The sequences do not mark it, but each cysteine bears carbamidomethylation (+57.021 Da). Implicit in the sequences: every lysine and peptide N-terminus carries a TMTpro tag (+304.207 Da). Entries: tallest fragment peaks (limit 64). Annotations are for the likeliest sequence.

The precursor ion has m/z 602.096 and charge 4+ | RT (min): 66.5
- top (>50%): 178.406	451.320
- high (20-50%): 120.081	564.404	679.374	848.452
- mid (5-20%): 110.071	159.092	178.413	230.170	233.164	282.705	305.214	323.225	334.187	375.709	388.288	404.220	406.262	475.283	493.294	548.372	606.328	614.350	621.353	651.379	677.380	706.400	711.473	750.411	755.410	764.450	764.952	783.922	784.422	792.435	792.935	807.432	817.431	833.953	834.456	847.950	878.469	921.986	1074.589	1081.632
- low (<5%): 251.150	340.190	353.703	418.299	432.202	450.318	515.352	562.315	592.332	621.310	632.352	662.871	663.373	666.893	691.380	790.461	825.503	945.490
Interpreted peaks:
- 451.320: y1
- 564.404: y2
- 282.705: y2++
- 711.473: y3
- 1081.632: y7
- 764.450: y11++
- 406.262: b1
- 493.294: b2
- 679.374: b3
- 750.411: b4
- 807.432: b5
- 878.469: b6
- 1074.589: b8
- 606.328: b9++
- 662.871: b10++
- 691.380: b11++
- 755.410: b12++
- 783.922: b13++
- 847.950: b14++
- 475.283: b2-H2O
- 651.379: a3
- 251.150: int HL
- 334.187: int PVH
- 632.352: int PVHLGQ
- 110.071: Imm-H
- 120.081: Imm-F
- 159.092: Imm-W
- 305.214: cleaved tag
- 663.373: b10++ isotope
- 764.952: y11++ isotope
- 848.452: b14++ isotope
Peptide call: TSWAGAPVHLGQGQFLK (prob. 99%)
Modified residues: only the fixed ones
Chemical formula: C99[13C]14H175N25[15N]4O28
Monoisotopic mass: 2404.3512 Da
Cleavages seen: 15 of 16
Source protein: Nestin (NES, P48681)
Organism: Homo sapiens
Measured neutral mass: 2404.355 Da
Stretches of unproven order: P7-V8

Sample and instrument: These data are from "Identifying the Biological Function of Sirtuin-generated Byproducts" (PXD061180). Taxonomy: Homo sapiens. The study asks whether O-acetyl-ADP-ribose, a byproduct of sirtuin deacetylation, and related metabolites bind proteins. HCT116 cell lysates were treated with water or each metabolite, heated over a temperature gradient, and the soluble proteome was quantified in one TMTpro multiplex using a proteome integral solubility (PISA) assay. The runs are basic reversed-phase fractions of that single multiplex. Protease for the digest: trypsin. Instrument and fragmentation method: Orbitrap Fusion Lumos, HCD.